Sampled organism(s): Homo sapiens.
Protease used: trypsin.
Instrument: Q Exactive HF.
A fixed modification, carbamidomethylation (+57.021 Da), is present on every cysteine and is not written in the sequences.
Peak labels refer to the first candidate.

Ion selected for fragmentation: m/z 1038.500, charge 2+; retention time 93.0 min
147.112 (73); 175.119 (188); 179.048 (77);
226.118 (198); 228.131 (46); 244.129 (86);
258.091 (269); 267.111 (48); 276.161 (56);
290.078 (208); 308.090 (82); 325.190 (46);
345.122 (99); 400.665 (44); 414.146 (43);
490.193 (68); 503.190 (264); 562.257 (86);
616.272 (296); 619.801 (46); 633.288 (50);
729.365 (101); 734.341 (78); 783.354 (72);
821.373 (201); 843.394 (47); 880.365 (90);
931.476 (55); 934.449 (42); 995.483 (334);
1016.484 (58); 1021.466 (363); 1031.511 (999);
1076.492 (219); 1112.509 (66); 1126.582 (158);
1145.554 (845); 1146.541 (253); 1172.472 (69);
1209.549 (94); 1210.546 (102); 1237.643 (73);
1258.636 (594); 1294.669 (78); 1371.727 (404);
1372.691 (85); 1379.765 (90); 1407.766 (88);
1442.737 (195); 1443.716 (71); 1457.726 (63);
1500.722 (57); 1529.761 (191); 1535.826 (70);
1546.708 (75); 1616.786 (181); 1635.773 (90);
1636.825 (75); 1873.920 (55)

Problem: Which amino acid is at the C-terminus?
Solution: It is arginine (R).

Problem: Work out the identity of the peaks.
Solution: 175.119 is y1+, 562.257 is y5+, 633.288 is y6+, 734.341 is y7+, 821.373 is y8+, 934.449 is y9+, 1031.511 is y10+, 1145.554 is y11+, 1258.636 is y12+, 1371.727 is y13+, 1873.920 is y18+, 1443.716 is b14+, 616.272 is y6-NH3+, 258.091 is int. PC, 345.122 is int. PCS, 503.190 is int. PCSSA

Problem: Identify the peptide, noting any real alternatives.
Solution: TTPCSSAIINPLSTAGNSER
ID confidence: 0.99

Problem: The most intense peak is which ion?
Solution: m/z 1031.511, ion y10+, the last 10 residues (PLSTAGNSER), charge 1+.

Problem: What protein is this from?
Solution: Receptor-interacting serine/threonine-protein kinase 2 (RIPK2, O43353), residues 411 to 430.